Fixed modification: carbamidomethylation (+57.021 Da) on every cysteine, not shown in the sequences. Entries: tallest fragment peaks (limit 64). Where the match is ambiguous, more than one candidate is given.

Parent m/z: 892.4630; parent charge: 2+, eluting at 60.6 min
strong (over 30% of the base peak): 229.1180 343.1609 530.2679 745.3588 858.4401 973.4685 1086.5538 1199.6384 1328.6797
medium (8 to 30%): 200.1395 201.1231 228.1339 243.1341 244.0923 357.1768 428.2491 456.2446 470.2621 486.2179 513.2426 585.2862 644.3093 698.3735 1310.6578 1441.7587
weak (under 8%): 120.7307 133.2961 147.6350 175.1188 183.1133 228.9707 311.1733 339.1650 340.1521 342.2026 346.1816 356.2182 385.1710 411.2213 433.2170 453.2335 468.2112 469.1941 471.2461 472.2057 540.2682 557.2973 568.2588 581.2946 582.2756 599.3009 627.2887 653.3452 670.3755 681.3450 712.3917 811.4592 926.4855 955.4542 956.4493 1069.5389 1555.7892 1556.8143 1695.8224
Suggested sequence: VENIELLDITNPSGNR (prob. 99%)
Modified residues: none
Formula: C75H126N22O28
Theoretical neutral mass: 1782.9112 Da
Precursor mass error: +0.1 ppm
Explained intensity: 89%
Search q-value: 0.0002
Neutral mass: 1782.911 Da
Order not shown by the fragments: V1-E2, G14-N15
Ion assignments: 175.1188 [y1]; 346.1816 [y3]; 433.2170 [y4]; 530.2679 [y5]; 644.3093 [y6]; 745.3588 [y7]; 858.4401 [y8]; 973.4685 [y9]; 1086.5538 [y10]; 1199.6384 [y11]; 1328.6797 [y12]; 1441.7587 [y13]; 229.1180 [b2]; 343.1609 [b3]; 456.2446 [b4]; 585.2862 [b5]; 698.3735 [b6]; 811.4592 [b7]; 926.4855 [b8]; 513.2426 [y5-NH3]; 627.2887 [y6-NH3]; 955.4542 [y9-H2O]; 956.4493 [y9-NH3]; 1310.6578 [y12-H2O]; 568.2588 [b5-NH3]; 681.3450 [b6-NH3]; 201.1231 [a2]; 428.2491 [a4]; 670.3755 [a6]; 200.1395 [internal-NI-CO]; 228.1339 [internal-NI]; 243.1341 [internal-IE]; 244.0923 [internal-EN]; 339.1650 [internal-ENI-H2O]; 342.2026 [internal-LLD]; 356.2182 [internal-IEL]; 357.1768 [internal-ENI]; 470.2621 [internal-NIEL]; 471.2461 [internal-ELLD]; 486.2179 [internal-ENIE]

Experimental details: Recorded for this sample: organism: Metallosphaera javensis and Candidatus Micrarchaeota ARM-1; material: whole cells; treatment: co-culture with symbiont ARM-1. Proteins were subjected to digestion with trypsin. Instrument and fragmentation method: Orbitrap Exploris 480, HCD.